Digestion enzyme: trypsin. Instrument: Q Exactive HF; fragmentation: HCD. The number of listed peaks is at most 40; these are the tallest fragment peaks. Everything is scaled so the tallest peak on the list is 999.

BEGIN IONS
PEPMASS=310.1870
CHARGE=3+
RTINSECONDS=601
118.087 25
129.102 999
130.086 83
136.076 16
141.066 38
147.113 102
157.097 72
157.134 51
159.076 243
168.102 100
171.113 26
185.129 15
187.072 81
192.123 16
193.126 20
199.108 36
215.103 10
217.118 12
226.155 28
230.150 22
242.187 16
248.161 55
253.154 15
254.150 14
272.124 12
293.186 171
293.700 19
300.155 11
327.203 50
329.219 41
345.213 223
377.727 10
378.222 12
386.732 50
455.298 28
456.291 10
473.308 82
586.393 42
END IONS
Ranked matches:
#1 GVDAIKPTK [99%]
Molecular formula: C41H73N11O13
Monoisotopic mass: 927.5389 Da
Error: +0.3 ppm
Peak annotations:
147.113	y1
248.161	y2
345.213	y3
473.308	y4
586.393	y5
293.700	y5 2+
329.219	y6 2+
386.732	y7 2+
157.097	b2
272.124	b3
130.086	y1-NH3
230.150	y2-H2O
327.203	y3-H2O
455.298	y4-H2O
377.727	y7-H2O 2+
378.222	y7-NH3 2+
129.102	a2
157.134	internal-AI-CO
159.076	internal-DA-CO
171.113	internal-PT-CO
185.129	internal-AI
187.072	internal-DA
199.108	internal-PT
215.103	internal-VD
226.155	internal-KP
242.187	internal-IK
300.155	internal-DAI